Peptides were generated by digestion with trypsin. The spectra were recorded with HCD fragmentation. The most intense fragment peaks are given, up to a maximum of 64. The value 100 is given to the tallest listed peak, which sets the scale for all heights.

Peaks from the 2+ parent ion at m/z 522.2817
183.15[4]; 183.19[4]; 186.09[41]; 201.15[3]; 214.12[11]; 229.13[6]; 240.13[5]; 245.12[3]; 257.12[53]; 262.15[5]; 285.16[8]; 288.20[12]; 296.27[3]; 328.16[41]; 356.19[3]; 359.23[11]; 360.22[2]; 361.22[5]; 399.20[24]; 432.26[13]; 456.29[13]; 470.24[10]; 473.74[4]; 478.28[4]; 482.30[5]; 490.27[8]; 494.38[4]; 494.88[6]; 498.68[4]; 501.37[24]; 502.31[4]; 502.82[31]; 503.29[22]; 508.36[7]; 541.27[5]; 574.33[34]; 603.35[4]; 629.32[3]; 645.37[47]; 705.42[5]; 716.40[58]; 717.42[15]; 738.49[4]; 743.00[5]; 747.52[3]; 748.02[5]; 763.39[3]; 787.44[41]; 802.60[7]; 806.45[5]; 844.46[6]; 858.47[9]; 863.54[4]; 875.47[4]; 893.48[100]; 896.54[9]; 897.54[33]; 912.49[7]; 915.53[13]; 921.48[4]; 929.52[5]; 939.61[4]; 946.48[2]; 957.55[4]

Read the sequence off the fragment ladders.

The precursor at m/z 522.2817 with charge 2+ has a neutral mass of 1042.549 Da.

y fragments, read from the C-terminus, starting with one water and one proton (19.018):
y2 262.15: +243.13 = a gap that could be D + K, or R + S
y3 361.22: +99.07 = V
y4 432.26: +71.04 = A
y5 503.29: +71.03 = A
y6 574.33: +71.04 = A
y7 645.37: +71.04 = A
y8 716.40: +71.03 = A
y9 787.44: +71.04 = A
y10 858.47: +71.03 = A
y11 929.52: +71.05 = A
Final y -> MH+: 114.04 = a gap consistent with N, or G + G

The b-ion series, read from the N-terminus, with a start of 1.007 (one proton):
b2 186.09: +185.08 = a gap that could be A + N, or G + Q
b3 257.12: +71.03 = A
b4 328.16: +71.04 = A
b5 399.20: +71.04 = A
b6 470.24: +71.04 = A
b7 541.27: +71.03 = A

From these steps alone: [114.04]AAAAAAAAV[243.13].

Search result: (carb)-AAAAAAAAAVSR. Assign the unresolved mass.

Gap 114.04 -> (carb)-A (114.043)
Gap 243.13 -> SR (243.133)
Its calculated mass is 1042.552 Da, and the precursor gives 1042.549.

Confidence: secure
Ion assignments:
186.09 → b2
214.12 → int AAA
229.13 → a3
245.12 → y2-NH3
257.12 → b3
262.15 → y2
285.16 → int AAAA
328.16 → b4
361.22 → y3
399.20 → b5
432.26 → y4
470.24 → b6
503.29 → y5
541.27 → b7
574.33 → y6
645.37 → y7
716.40 → y8
787.44 → y9
858.47 → y10
912.49 → y11-NH3
929.52 → y11